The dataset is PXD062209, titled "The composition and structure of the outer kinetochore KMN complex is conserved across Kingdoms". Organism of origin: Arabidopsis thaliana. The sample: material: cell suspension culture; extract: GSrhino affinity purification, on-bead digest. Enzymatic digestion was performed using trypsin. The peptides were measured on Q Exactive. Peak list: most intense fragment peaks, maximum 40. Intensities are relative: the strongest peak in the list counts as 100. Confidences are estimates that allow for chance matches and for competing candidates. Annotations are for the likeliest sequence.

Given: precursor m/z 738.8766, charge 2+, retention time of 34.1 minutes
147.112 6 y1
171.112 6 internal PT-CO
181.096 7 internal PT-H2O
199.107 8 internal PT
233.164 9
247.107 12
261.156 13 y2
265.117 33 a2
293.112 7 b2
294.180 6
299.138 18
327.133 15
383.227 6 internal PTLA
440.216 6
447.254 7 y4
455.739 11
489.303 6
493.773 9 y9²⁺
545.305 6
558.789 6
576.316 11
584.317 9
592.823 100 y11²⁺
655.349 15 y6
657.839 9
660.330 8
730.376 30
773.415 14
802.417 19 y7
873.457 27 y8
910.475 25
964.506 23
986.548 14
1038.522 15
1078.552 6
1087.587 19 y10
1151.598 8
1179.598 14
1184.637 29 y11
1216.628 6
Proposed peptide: EYPTLAFHASVNK
Confidence in the match: very strong
Modified residues: none; Formula: C68H101N17O20; Theoretical neutral mass: 1475.7409 Da; Mass error: -1.5 ppm; Explained intensity: 52%